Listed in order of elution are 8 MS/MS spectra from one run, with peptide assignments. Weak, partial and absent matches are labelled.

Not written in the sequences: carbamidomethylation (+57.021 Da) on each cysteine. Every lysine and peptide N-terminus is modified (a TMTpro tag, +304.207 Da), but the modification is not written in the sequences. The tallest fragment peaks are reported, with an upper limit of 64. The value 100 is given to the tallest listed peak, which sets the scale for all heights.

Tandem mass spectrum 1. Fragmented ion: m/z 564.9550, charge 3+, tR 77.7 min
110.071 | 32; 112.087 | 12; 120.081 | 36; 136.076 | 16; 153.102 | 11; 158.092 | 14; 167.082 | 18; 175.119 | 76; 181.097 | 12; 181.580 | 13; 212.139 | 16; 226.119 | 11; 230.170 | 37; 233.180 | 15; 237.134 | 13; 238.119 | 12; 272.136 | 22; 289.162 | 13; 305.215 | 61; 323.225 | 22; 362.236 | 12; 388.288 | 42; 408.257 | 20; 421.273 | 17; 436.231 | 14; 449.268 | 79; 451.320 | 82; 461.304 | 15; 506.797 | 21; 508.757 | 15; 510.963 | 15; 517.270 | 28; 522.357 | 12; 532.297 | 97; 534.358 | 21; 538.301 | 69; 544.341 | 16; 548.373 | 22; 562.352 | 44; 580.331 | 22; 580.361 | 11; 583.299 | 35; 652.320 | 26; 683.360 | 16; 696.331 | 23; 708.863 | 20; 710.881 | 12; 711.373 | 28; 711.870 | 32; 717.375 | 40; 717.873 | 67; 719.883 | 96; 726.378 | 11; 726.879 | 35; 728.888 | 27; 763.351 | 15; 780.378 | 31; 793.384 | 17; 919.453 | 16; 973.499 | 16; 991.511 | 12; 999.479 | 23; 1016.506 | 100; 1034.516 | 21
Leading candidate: GSIPRQS[Phospho]FFNR, 99%
Fragment ions: {"175.119": "y1+", "289.162": "y2+", "436.231": "y3+", "583.299": "y4+", "362.236": "b1+", "449.268": "b2+", "562.352": "b3+", "408.257": "b5++", "158.092": "y1-NH3+", "272.136": "y2-NH3+", "652.320": "y5-H3PO4+", "780.378": "y6-H3PO4+", "517.270": "y8-H3PO4++", "544.341": "b3-H2O+", "506.797": "b7-H3PO4++", "580.331": "b8-H3PO4++", "710.881": "b10-H3PO4++", "421.273": "a2+", "534.358": "a3+", "532.297": "parent-H3PO4+++", "112.087": "imm(R-NH3)", "120.081": "imm(F)", "305.215": "tag ion"}

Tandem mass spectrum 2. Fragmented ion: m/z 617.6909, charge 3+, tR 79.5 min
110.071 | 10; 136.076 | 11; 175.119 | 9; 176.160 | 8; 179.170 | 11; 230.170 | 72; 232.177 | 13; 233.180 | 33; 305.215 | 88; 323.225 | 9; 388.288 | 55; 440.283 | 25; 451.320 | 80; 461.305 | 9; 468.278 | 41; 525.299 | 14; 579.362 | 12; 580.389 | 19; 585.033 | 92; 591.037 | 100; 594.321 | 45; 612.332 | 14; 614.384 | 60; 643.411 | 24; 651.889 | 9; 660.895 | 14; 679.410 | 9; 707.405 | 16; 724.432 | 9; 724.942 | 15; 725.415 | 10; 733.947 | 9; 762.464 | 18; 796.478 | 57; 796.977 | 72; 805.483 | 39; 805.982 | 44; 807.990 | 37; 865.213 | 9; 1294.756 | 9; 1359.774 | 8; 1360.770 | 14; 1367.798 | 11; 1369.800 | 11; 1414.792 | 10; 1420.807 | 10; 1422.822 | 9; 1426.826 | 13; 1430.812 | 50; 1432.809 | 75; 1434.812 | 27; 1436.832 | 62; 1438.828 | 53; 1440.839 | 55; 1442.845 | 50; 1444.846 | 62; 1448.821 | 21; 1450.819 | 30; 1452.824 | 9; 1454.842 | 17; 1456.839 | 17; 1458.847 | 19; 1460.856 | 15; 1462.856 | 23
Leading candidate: YGS[Phospho]LKYK, 99%
Fragment ions: {"451.320": "y1+", "614.384": "y2+", "580.389": "y4++", "468.278": "b1+", "525.299": "b2+", "643.411": "y6-H3PO4++", "594.321": "b3-H3PO4+", "707.405": "b4-H3PO4+", "651.889": "b6-H3PO4++", "440.283": "a1+", "585.033": "parent-H3PO4+++", "136.076": "imm(Y)", "305.215": "tag ion"}

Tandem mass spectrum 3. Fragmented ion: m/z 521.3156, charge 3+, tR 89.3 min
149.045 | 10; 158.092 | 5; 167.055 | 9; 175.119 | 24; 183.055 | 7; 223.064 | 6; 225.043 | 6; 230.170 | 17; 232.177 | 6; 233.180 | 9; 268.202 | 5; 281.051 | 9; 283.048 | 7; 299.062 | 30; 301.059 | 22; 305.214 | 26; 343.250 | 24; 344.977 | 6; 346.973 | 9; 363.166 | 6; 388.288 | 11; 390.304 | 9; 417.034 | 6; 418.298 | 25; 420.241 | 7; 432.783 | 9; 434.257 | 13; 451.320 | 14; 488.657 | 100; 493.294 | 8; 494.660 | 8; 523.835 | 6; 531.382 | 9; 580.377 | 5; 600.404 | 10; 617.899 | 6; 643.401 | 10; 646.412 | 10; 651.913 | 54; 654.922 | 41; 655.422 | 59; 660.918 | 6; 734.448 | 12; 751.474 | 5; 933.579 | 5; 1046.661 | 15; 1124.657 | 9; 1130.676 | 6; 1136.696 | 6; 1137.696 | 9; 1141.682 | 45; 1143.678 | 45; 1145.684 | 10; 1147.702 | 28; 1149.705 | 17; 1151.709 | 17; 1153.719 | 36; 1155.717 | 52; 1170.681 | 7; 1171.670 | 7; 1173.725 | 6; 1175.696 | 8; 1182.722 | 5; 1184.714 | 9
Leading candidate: LLS[Phospho]ISGKR, 99%
Fragment ions: {"175.119": "y1+", "751.474": "y4+", "432.783": "y5++", "418.298": "b1+", "531.382": "b2+", "158.092": "y1-NH3+", "734.448": "y4-NH3+", "933.579": "y6-H3PO4+", "1046.661": "y7-H3PO4+", "523.835": "y7-H3PO4++", "600.404": "b3-H3PO4+", "390.304": "a1+", "488.657": "parent-H3PO4+++", "305.214": "tag ion"}

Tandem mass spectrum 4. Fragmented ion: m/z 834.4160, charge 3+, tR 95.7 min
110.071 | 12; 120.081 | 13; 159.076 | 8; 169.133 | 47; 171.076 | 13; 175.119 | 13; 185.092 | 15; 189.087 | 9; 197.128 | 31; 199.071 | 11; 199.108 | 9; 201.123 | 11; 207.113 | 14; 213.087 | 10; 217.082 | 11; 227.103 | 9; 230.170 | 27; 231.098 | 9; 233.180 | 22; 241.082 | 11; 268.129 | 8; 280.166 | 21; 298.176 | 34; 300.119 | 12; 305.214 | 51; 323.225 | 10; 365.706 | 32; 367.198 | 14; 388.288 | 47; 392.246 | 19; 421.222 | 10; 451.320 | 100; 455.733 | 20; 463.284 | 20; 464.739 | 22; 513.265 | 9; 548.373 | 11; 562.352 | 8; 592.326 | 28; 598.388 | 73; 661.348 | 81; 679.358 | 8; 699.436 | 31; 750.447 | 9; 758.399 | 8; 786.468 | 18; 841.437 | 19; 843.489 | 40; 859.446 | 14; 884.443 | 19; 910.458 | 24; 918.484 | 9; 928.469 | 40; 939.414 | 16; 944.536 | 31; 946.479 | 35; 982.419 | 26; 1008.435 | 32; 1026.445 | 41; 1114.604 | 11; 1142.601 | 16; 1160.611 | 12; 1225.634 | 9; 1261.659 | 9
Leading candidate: SAES[Phospho]PTSPVTSETGSTFK, 80%; alternatively SAESPTS[Phospho]PVTSETGSTFK, 10%; alternatively SAESPT[Phospho]SPVTSETGSTFK, 5%
The site of the modification is ambiguous.
Fragment ions (top candidate): {"451.320": "y1+", "598.388": "y2+", "699.436": "y3+", "786.468": "y4+", "843.489": "y5+", "944.536": "y6+", "1160.611": "y8+", "1261.659": "y9+", "392.246": "b1+", "463.284": "b2+", "592.326": "b3+", "661.348": "b4-H3PO4+", "758.399": "b5-H3PO4+", "859.446": "b6-H3PO4+", "939.414": "b6-H2O+", "946.479": "b7-H3PO4+", "1026.445": "b7-H2O+", "1142.601": "b9-H3PO4+", "159.076": "int TG", "169.133": "int PV-CO", "171.076": "int TS-H2O", "185.092": "int SP", "189.087": "int TS", "197.128": "int PV", "199.071": "int SE-H2O", "199.108": "int PT", "201.123": "int VT", "213.087": "int ET-H2O", "217.082": "int SE", "231.098": "int ET", "280.166": "int PVT-H2O", "298.176": "int PVT", "120.081": "imm(F)", "305.214": "tag ion"}

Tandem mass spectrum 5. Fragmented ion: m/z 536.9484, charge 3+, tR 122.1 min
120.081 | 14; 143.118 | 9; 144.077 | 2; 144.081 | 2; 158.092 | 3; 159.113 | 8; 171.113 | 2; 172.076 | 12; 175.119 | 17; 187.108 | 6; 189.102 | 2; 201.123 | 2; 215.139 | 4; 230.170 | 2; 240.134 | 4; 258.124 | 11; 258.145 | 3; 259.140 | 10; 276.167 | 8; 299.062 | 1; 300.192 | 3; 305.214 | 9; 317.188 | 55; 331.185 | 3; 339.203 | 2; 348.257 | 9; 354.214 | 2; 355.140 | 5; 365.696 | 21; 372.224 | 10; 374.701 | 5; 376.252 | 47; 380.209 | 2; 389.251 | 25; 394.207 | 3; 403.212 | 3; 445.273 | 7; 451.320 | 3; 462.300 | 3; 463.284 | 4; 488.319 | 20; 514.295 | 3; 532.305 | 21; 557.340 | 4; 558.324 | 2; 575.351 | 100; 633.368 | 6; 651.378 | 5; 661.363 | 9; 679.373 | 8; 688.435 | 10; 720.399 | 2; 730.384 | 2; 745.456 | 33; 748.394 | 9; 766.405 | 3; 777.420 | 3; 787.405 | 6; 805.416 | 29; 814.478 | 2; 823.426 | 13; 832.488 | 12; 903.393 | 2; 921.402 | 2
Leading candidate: ASS[Phospho]FSGISVLTR, 95%
Fragment ions: {"175.119": "y1+", "276.167": "y2+", "389.251": "y3+", "488.319": "y4+", "575.351": "y5+", "688.435": "y6+", "745.456": "y7+", "832.488": "y8+", "376.252": "b1+", "463.284": "b2+", "921.402": "b6+", "158.092": "y1-NH3+", "259.140": "y2-NH3+", "372.224": "y3-NH3+", "557.340": "y5-H2O+", "558.324": "y5-NH3+", "814.478": "y8-H2O+", "445.273": "b2-H2O+", "532.305": "b3-H3PO4+", "679.373": "b4-H3PO4+", "766.405": "b5-H3PO4+", "823.426": "b6-H3PO4+", "903.393": "b6-H2O+", "348.257": "a1+", "143.118": "int GI-CO", "159.113": "int SV-CO", "171.113": "int GI", "187.108": "int SV", "201.123": "int IS", "215.139": "int LT", "240.134": "int SGI-H2O", "258.145": "int SGI", "300.192": "int ISV", "120.081": "imm(F)", "305.214": "tag ion"}

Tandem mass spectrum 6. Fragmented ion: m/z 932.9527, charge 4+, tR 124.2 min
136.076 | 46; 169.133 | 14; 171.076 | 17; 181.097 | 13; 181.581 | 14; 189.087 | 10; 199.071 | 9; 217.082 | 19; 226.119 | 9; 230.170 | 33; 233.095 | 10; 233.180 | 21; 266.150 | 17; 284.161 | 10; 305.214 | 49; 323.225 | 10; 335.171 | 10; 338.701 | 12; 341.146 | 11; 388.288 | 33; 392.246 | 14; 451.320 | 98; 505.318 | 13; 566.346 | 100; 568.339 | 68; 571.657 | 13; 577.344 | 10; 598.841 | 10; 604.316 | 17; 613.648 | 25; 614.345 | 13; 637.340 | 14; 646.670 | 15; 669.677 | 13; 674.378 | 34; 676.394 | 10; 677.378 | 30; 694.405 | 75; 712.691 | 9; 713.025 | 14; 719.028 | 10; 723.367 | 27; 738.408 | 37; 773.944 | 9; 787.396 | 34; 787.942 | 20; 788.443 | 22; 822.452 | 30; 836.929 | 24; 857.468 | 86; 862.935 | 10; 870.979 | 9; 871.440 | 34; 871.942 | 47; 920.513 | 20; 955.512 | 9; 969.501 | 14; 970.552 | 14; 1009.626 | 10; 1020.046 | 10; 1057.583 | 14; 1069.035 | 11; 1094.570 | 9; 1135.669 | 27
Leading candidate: SGKQGS[Phospho]PDQVS[Phospho]PVSEMTSTSLYQDK, 95%
Fragment ions: {"451.320": "y1+", "566.346": "y2+", "694.405": "y3+", "857.468": "y4+", "970.552": "y5+", "1057.583": "y6+", "392.246": "b1+", "1009.626": "b4+", "505.318": "b4++", "723.367": "b8++", "787.396": "b9++", "836.929": "b10++", "676.394": "y3-H2O+", "677.378": "y3-NH3+", "338.701": "y3-H2O++", "1135.669": "b6-H3PO4+", "568.339": "b6-H3PO4++", "674.378": "b8-H3PO4++", "738.408": "b9-H3PO4++", "787.942": "b10-H3PO4++", "871.440": "b11-H3PO4++", "969.501": "b13-H3PO4++", "171.076": "int TS-H2O", "189.087": "int TS", "199.071": "int SE-H2O", "217.082": "int SE", "233.095": "int MT", "266.150": "int PVS-H2O", "284.161": "int PVS", "341.146": "int PDQ", "136.076": "imm(Y)", "305.214": "tag ion", "788.443": "b10-H3PO4++ M+1", "871.942": "b11-H3PO4++ M+1"}

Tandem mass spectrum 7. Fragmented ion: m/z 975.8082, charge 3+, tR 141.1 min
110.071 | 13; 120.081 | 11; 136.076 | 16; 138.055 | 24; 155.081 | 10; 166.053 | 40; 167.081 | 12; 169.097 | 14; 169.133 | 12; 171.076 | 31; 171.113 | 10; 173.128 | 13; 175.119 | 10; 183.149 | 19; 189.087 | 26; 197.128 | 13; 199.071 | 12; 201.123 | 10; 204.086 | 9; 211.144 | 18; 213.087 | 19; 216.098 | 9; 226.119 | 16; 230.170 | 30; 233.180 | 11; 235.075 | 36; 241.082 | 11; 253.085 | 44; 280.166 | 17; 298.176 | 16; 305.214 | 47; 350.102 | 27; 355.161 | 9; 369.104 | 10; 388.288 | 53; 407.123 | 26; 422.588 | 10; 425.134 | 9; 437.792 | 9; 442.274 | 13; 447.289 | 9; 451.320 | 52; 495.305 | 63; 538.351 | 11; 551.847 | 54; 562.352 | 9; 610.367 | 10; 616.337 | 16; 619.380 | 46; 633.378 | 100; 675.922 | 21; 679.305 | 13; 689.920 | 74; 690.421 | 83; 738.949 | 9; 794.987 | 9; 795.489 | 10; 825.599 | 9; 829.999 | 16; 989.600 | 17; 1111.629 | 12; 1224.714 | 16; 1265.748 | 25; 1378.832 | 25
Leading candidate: HKDLYLPLSLDDSDS[Phospho]LGDSM[Oxidation], 40%; alternatively HKDLYLPLSLDDS[Phospho]DSLGDSM[Oxidation], 35%; alternatively HKDLYLPLS[Phospho]LDDSDSLGDSM[Oxidation], 25%
The site of the modification is ambiguous.
Fragment ions (top candidate): {"166.053": "y1+", "253.085": "y2+", "425.134": "y4+", "442.274": "b1+", "437.792": "b2++", "989.600": "b3+", "495.305": "b3++", "551.847": "b4++", "1265.748": "b5+", "633.378": "b5++", "1378.832": "b6+", "689.920": "b6++", "794.987": "b8++", "189.087": "y2-CH4SO+", "235.075": "y2-H2O+", "350.102": "y3-H2O+", "407.123": "y4-H2O+", "829.999": "b9-NH3++", "171.113": "int LG", "173.128": "int LS-CO", "183.149": "int LP-CO", "201.123": "int LS", "211.144": "int LP", "280.166": "int PLS-H2O", "298.176": "int PLS", "110.071": "imm(H)", "136.076": "imm(Y)", "305.214": "tag ion", "690.421": "b6++ M+1", "795.489": "b8++ M+1"}

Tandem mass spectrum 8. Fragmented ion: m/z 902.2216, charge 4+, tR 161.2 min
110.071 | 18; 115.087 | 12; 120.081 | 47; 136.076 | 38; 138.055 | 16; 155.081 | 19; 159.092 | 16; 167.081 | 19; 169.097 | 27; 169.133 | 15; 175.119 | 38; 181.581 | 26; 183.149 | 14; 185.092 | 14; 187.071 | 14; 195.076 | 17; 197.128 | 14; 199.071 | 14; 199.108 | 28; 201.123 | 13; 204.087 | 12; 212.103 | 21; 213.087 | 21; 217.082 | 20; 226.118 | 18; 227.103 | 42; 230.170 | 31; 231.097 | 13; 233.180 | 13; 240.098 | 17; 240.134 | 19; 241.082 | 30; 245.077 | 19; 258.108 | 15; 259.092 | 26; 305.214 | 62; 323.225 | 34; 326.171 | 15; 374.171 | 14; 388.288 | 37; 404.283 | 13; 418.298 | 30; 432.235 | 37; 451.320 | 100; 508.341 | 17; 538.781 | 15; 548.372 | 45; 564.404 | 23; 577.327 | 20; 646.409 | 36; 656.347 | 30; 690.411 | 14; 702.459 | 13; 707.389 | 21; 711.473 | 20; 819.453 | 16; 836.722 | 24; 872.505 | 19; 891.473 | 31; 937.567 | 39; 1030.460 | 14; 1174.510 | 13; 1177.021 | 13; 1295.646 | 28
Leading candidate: VSESPSPVTTNT[Phospho]PAQFASVSPTVPEFLK, 25%; alternatively VSESPSPVTTNTPAQFASVS[Phospho]PTVPEFLK, 20%; alternatively VSESPS[Phospho]PVTTNTPAQFASVSPTVPEFLK, 15%; alternatively VSESPSPVT[Phospho]TNTPAQFASVSPTVPEFLK, 15%
The site of the modification is ambiguous.
Fragment ions (top candidate): {"451.320": "y1+", "564.404": "y2+", "711.473": "y3+", "937.567": "y5+", "404.283": "b1+", "707.389": "b4+", "891.473": "b6+", "120.081": "imm(F)", "305.214": "tag ion"}

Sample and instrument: The material is from Homo sapiens. Experimental condition: material: cortical organoids. The proteins had been digested by trypsin. Spectra were acquired by HCD fragmentation; the instrument was Orbitrap Fusion Lumos.